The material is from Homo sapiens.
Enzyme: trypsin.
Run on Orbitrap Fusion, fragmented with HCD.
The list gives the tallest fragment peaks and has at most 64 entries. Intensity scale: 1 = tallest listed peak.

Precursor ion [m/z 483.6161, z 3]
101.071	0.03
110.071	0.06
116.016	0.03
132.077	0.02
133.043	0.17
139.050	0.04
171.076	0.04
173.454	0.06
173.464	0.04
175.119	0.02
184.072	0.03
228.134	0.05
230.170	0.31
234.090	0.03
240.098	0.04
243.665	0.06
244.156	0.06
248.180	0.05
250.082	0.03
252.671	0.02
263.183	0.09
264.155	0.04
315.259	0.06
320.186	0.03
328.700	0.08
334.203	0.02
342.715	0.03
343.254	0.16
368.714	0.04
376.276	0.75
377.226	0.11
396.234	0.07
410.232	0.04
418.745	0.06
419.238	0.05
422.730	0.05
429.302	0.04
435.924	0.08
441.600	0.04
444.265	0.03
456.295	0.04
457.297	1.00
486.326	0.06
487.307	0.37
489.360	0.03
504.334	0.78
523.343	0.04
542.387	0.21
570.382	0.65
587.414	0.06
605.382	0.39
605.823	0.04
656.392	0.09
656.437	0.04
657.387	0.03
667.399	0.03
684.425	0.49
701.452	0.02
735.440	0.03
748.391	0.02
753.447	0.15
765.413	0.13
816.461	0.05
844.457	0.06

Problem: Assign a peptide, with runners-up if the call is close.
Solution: (+229.16)-INLNC(+57.02)TQK(+229.16) (almost certain)

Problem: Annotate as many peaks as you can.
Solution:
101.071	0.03 immonium Q
110.071	0.06 unknown
116.016	0.03 unknown
132.077	0.02 unknown
133.043	0.17 immonium C(cam)
139.050	0.04 unknown
171.076	0.04 unknown
173.454	0.06 unknown
173.464	0.04 unknown
175.119	0.02 unknown
184.072	0.03 unknown
228.134	0.05 internal-NL
230.170	0.31 cleaved tag
234.090	0.03 unknown
240.098	0.04 unknown
243.665	0.06 unknown
244.156	0.06 y2-17^2+
248.180	0.05 unknown
250.082	0.03 unknown
252.671	0.02 y2^2+
263.183	0.09 unknown
264.155	0.04 unknown
315.259	0.06 a1
320.186	0.03 unknown
328.700	0.08 unknown
334.203	0.02 unknown
342.715	0.03 unknown
343.254	0.16 b1
368.714	0.04 unknown
376.276	0.75 y1
377.226	0.11 unknown
396.234	0.07 unknown
410.232	0.04 unknown
418.745	0.06 unknown
419.238	0.05 unknown
422.730	0.05 unknown
429.302	0.04 a2
435.924	0.08 unknown
441.600	0.04 unknown
444.265	0.03 unknown
456.295	0.04 unknown
457.297	1.00 b2
486.326	0.06 y2-18
487.307	0.37 y2-17
489.360	0.03 unknown
504.334	0.78 y2
523.343	0.04 unknown
542.387	0.21 a3
570.382	0.65 b3
587.414	0.06 unknown
605.382	0.39 y3
605.823	0.04 unknown
656.392	0.09 unknown
656.437	0.04 unknown
657.387	0.03 unknown
667.399	0.03 b4-17
684.425	0.49 b4
701.452	0.02 unknown
735.440	0.03 unknown
748.391	0.02 y4-17
753.447	0.15 unknown
765.413	0.13 y4
816.461	0.05 a5
844.457	0.06 b5

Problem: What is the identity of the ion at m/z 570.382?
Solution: The signal at m/z 570.382 is annotated b3: the first 3 residues (INL), charge 1+.

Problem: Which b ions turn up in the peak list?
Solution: b1, b2, b3, b4 and b5.

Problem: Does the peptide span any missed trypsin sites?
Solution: None present.